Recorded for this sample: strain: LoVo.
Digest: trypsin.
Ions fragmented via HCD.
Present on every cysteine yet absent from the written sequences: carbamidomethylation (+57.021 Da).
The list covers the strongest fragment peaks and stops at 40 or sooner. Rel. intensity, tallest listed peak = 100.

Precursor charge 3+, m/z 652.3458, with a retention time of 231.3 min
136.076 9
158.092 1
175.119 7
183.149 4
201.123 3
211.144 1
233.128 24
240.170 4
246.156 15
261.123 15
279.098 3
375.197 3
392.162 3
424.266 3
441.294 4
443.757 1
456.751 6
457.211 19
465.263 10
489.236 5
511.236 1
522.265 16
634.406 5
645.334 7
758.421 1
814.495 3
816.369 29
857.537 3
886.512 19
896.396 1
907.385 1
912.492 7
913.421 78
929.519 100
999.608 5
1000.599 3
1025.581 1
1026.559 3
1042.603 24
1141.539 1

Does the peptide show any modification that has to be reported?
Yes. On the peptide: carbamylation on the N-terminus.

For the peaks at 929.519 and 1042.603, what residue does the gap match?
The difference is 113.084, which corresponds to leucine or isoleucine (L/I), residue mass 113.084.

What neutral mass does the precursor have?
Evaluating 3 × (m/z − 1.00728) gives 1954.016 Da.

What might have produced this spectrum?
(carb)-KLRPLYDIPYMFEAR
Confidence in the match: 99%
Runners-up: none

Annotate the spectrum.
imm. Y	136.076
y1-17	158.092
y1	175.119
internal PL-28	183.149
internal PL	211.144
internal PY-28	233.128
y2	246.156
internal PY	261.123
internal YD	279.098
y3	375.197
internal PYM	392.162
b3-17	424.266
b3	441.294
b7-17^2	456.751
y7^2	457.211
b7^2	465.263
internal PLYD	489.236
y4	522.265
b5-17	634.406
b6	814.495
y6	816.369
y7-17	896.396
b7-17	912.492
y7	913.421
b7	929.519
b8-17	1025.581
b8	1042.603
y9	1141.539

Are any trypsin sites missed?
No cut occurred after K1, so the count is 1.

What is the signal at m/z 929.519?
Peak m/z 929.519 -> b7: the first 7 residues (KLRPLYD), charge 1+.

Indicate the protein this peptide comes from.
Staphylococcal nuclease domain-containing protein 1 (SND1, Q7KZF4), residues 389 to 403.